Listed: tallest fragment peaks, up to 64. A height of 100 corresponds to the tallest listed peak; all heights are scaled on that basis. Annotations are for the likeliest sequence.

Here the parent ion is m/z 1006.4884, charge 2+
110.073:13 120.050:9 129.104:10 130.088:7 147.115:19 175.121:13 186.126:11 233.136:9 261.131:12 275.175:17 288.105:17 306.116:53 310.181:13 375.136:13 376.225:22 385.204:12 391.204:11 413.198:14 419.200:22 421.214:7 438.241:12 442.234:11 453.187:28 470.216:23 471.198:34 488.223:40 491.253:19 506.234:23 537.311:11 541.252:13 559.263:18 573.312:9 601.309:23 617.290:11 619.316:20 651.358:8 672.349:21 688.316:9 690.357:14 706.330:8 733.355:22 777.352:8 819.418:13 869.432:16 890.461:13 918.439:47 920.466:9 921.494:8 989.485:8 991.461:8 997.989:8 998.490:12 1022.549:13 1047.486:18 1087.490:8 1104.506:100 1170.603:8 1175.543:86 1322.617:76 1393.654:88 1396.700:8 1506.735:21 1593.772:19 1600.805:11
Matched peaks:
- y1 +K, 147.12
- y3 +GA, 275.18
- y4 +T, 376.23
- y5 +D, 491.25
- y7 +NQ, 733.36
- y9 +GQ, 918.44
- y10 +E, 1047.49
- y11 +G, 1104.51
- y12 +A, 1175.54
- y13 +F, 1322.62
- y15 +IA, 1506.74
- y16 +S, 1593.77
- b3 +GTM[+15.9949], 306.12
- b4 +L, 419.20
- b5 +S, 506.23
- b6 +I, 619.32
- b7 +A, 690.36
- b14, 1393.65
- y1-H2O, 129.10
- y1-NH3, 130.09
- y11-NH3, 1087.49
- b3-H2O, 288.11
- b5-CH4SO, 442.23
- b5-H2O, 488.22
- b6-H2O, 601.31
- b7-H2O, 672.35
- b8-H2O, 819.42
- b9-H2O, 890.46
- a4, 391.20
- int. M[+15.9949]L-CO, 233.14
- int. M[+15.9949]L, 261.13
Proposed peptides:
1. GTM[+15.9949]LSIAFAGEGQNQDTGAK, probability 0.99
Chemical formula: C83H134N24O32S | Theoretical neutral mass: 2010.9317 Da | Explained intensity: 68% | Backbone bonds with an ion: 15 of 19 | Protein: Fe-S cluster assembly protein SufB (sufB, A0AAW8RE25) | Species: Carnobacterium divergens | Measured neutral mass: 2010.962 Da | Order taken from the database: G1-M3, G12-Q13, G18-A19

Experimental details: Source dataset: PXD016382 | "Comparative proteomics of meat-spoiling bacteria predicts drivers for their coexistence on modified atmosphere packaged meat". Recorded for this sample: material: bacterial cells; medium: meat simulation medium; time: exponential growth phase. Protein digestion was performed with trypsin. Mass spectrometer: Q Exactive HF-X. Fragmentation method: HCD.